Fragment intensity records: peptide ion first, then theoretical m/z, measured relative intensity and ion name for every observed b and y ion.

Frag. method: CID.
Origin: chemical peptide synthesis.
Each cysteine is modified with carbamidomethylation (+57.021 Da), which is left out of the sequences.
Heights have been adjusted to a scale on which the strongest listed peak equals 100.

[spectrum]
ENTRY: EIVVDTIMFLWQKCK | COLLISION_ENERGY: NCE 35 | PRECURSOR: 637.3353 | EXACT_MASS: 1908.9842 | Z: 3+
Peak | m/e | rel. int. | Ion
--- | --- | --- | ---
1 | 1347.70 | 1 | b11
2 | 1048.54 | 1 | b9
3 | 901.47 | 1 | b8
4 | 882.45 | 1 | b14 2+
5 | 862.46 | 1 | y6
6 | 834.44 | 31 | y13 2+
7 | 784.90 | 83 | y12 2+
8 | 770.43 | 1 | b7
9 | 749.38 | 1 | y5
10 | 735.37 | 100 | y11 2+
11 | 677.85 | 11 | y10 2+
12 | 627.33 | 4 | y9 2+
13 | 570.79 | 3 | y8 2+
14 | 563.30 | 1 | y4
15 | 505.27 | 2 | y7 2+
16 | 441.27 | 1 | b4
17 | 435.24 | 1 | y3
18 | 375.19 | 1 | y5 2+
19 | 307.14 | 1 | y2
20 | 282.15 | 1 | y4 2+
21 | 243.13 | 2 | b2
22 | 218.12 | 1 | y3 2+

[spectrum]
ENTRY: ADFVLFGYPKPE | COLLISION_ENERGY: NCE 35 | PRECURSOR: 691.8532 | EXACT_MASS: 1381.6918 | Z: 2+
Peak | m/e | rel. int. | Ion
--- | --- | --- | ---
1 | 1235.65 | 1 | b11
2 | 1196.64 | 1 | y10
3 | 1138.59 | 49 | b10
4 | 1049.57 | 5 | y9
5 | 1010.50 | 5 | b9
6 | 950.50 | 31 | y8
7 | 913.45 | 100 | b8
8 | 837.41 | 61 | y7
9 | 750.38 | 22 | b7
10 | 656.33 | 1 | y11 2+
11 | 633.32 | 28 | y5
12 | 618.33 | 3 | b11 2+
13 | 598.82 | 9 | y10 2+
14 | 569.80 | 1 | b10 2+
15 | 546.29 | 28 | b5
16 | 525.29 | 1 | y9 2+
17 | 470.26 | 89 | y4
18 | 433.21 | 13 | b4
19 | 419.21 | 1 | y7 2+
20 | 373.21 | 5 | y3
21 | 334.14 | 9 | b3
22 | 245.11 | 40 | y2

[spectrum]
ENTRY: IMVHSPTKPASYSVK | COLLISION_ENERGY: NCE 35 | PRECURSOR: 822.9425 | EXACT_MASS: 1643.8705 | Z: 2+
Peak | m/e | rel. int. | Ion
--- | --- | --- | ---
1 | 1531.79 | 1 | y14
2 | 1498.77 | 3 | b14
3 | 1400.75 | 4 | y13
4 | 1399.70 | 3 | b13
5 | 1312.67 | 5 | b12
6 | 1301.68 | 8 | y12
7 | 1164.63 | 57 | y11
8 | 1149.61 | 5 | b11
9 | 1077.59 | 100 | y10
10 | 1062.58 | 5 | b10
11 | 991.54 | 1 | b9
12 | 980.54 | 4 | y9
13 | 894.49 | 13 | b8
14 | 879.49 | 5 | y8
15 | 766.40 | 14 | y14 2+
16 | 766.39 | 14 | b7
17 | 751.40 | 39 | y7
18 | 749.89 | 19 | b14 2+
19 | 700.88 | 27 | y13 2+
20 | 665.34 | 2 | b6
21 | 656.84 | 4 | b12 2+
22 | 654.35 | 2 | y6
23 | 651.35 | 22 | y12 2+
24 | 583.31 | 10 | y5
25 | 582.82 | 4 | y11 2+
26 | 575.31 | 1 | b11 2+
27 | 568.29 | 35 | b5
28 | 539.30 | 2 | y10 2+
29 | 531.79 | 1 | b10 2+
30 | 496.28 | 3 | y4
31 | 496.27 | 3 | b9 2+
32 | 481.26 | 15 | b4
33 | 440.25 | 1 | y8 2+
34 | 376.20 | 1 | y7 2+
35 | 344.20 | 1 | b3
36 | 333.21 | 4 | y3
37 | 246.18 | 1 | y2
38 | 245.13 | 2 | b2

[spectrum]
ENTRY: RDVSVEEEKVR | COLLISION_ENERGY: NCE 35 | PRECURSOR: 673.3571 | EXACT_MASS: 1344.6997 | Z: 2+
Peak | m/e | rel. int. | Ion
--- | --- | --- | ---
1 | 1189.61 | 52 | y10
2 | 1171.60 | 55 | b10
3 | 1074.58 | 81 | y9
4 | 1072.53 | 39 | b9
5 | 975.51 | 34 | y8
6 | 944.43 | 100 | b8
7 | 888.48 | 17 | y7
8 | 815.39 | 95 | b7
9 | 789.41 | 24 | y6
10 | 686.35 | 71 | b6
11 | 660.37 | 64 | y5
12 | 595.31 | 8 | y10 2+
13 | 586.30 | 31 | b10 2+
14 | 557.30 | 20 | b5
15 | 537.79 | 5 | y9 2+
16 | 536.77 | 3 | b9 2+
17 | 531.32 | 84 | y4
18 | 488.26 | 4 | y8 2+
19 | 458.24 | 7 | b4
20 | 408.20 | 1 | b7 2+
21 | 402.28 | 76 | y3
22 | 395.21 | 1 | y6 2+
23 | 371.20 | 7 | b3
24 | 279.16 | 1 | b5 2+
25 | 274.19 | 7 | y2
26 | 272.14 | 31 | b2

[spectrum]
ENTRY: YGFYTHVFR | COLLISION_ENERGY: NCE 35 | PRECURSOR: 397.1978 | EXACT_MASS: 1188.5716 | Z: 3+
Peak | m/e | rel. int. | Ion
--- | --- | --- | ---
1 | 969.49 | 1 | y7
2 | 868.40 | 1 | b7
3 | 822.43 | 1 | y6
4 | 769.33 | 1 | b6
5 | 659.36 | 2 | y5
6 | 632.27 | 1 | b5
7 | 558.31 | 2 | y4
8 | 531.22 | 1 | b4
9 | 513.76 | 100 | y8 2+
10 | 508.24 | 1 | b8 2+
11 | 485.25 | 56 | y7 2+
12 | 434.70 | 1 | b7 2+
13 | 421.26 | 4 | y3
14 | 411.72 | 10 | y6 2+
15 | 385.17 | 3 | b6 2+
16 | 368.16 | 1 | b3
17 | 330.18 | 4 | y5 2+
18 | 322.19 | 3 | y2
19 | 279.66 | 3 | y4 2+
20 | 221.09 | 8 | b2
21 | 211.13 | 1 | y3 2+
22 | 175.12 | 1 | y1

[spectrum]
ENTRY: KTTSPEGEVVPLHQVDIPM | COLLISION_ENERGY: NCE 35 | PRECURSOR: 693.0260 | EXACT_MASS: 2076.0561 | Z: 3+
Peak | m/e | rel. int. | Ion
--- | --- | --- | ---
1 | 1375.72 | 1 | b13
2 | 1238.66 | 1 | b12
3 | 1148.61 | 1 | y10
4 | 1125.58 | 1 | b11
5 | 1049.54 | 1 | y9
6 | 1028.53 | 1 | b10
7 | 974.99 | 1 | y18 2+
8 | 964.51 | 1 | b18 2+
9 | 952.49 | 1 | y8
10 | 929.46 | 1 | b9
11 | 924.46 | 1 | y17 2+
12 | 915.98 | 100 | b17 2+
13 | 873.94 | 1 | y16 2+
14 | 859.44 | 3 | b16 2+
15 | 839.41 | 1 | y7
16 | 830.42 | 1 | y15 2+
17 | 830.39 | 1 | b8
18 | 801.93 | 1 | b15 2+
19 | 752.39 | 1 | b14 2+
20 | 717.38 | 1 | y13 2+
21 | 702.35 | 1 | y6
22 | 701.35 | 1 | b7
23 | 688.36 | 1 | b13 2+
24 | 624.34 | 1 | y11 2+
25 | 619.83 | 1 | b12 2+
26 | 574.81 | 1 | y10 2+
27 | 563.29 | 1 | b11 2+
28 | 525.28 | 1 | y9 2+
29 | 515.28 | 1 | b5
30 | 476.75 | 1 | y8 2+
31 | 475.22 | 1 | y4
32 | 465.23 | 1 | b9 2+
33 | 418.23 | 1 | b4
34 | 360.20 | 1 | y3
35 | 351.18 | 1 | b7 2+
36 | 258.14 | 1 | b5 2+
37 | 247.11 | 11 | y2

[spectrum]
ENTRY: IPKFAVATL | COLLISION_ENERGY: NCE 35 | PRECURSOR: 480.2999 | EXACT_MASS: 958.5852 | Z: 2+
Peak | m/e | rel. int. | Ion
--- | --- | --- | ---
1 | 846.51 | 36 | y8
2 | 828.50 | 28 | b8
3 | 749.46 | 19 | y7
4 | 727.45 | 48 | b7
5 | 656.41 | 33 | b6
6 | 621.36 | 4 | y6
7 | 557.34 | 10 | b5
8 | 486.31 | 1 | b4
9 | 474.29 | 1 | y5
10 | 423.76 | 100 | y8 2+
11 | 414.75 | 49 | b8 2+
12 | 403.26 | 3 | y4
13 | 375.23 | 1 | y7 2+
14 | 364.23 | 1 | b7 2+
15 | 339.24 | 5 | b3
16 | 328.71 | 1 | b6 2+
17 | 304.19 | 9 | y3
18 | 279.18 | 1 | b5 2+
19 | 233.15 | 28 | y2
20 | 211.14 | 5 | b2